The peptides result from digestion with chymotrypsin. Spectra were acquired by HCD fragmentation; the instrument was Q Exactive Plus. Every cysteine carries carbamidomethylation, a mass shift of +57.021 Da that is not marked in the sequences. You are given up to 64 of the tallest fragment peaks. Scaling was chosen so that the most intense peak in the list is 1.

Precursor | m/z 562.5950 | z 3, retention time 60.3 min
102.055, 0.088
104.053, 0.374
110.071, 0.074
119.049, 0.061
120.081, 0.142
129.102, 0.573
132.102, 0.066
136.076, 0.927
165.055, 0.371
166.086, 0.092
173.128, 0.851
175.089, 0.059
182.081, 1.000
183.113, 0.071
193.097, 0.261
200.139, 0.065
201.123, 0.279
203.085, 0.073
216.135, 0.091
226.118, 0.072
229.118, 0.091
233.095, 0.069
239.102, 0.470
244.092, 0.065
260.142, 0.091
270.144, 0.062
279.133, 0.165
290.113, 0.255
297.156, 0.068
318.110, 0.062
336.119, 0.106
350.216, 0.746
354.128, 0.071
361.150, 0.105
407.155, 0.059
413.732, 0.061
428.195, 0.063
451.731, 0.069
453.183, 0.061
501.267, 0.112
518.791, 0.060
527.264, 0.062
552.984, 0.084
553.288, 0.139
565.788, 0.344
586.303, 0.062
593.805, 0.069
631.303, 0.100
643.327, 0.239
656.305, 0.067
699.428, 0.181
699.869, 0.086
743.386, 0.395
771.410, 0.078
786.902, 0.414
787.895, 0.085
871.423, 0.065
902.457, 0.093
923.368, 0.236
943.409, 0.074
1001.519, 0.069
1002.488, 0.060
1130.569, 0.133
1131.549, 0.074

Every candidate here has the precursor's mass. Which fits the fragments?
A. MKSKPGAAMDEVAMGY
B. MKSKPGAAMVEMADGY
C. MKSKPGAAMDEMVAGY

The answer is B.

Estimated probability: 0.99
Interpreted peaks: 102.055 [E immonium], 104.053 [M immonium], 136.076 [Y immonium], 182.081 [y1], 226.118 [internal PGA], 239.102 [y2], 244.092 [internal ADG], 260.142 [b2], 297.156 [internal PGAA], 318.110 [internal MAD], 336.119 [y3-18], 354.128 [y3], 407.155 [y4-18], 428.195 [internal PGAAM], 451.731 [b9^2+], 501.267 [b10^2+], 527.264 [internal PGAAMV], 565.788 [b11^2+], 631.303 [b12^2+], 771.410 [b8], 902.457 [b9], 1001.519 [b10], 1130.569 [b11]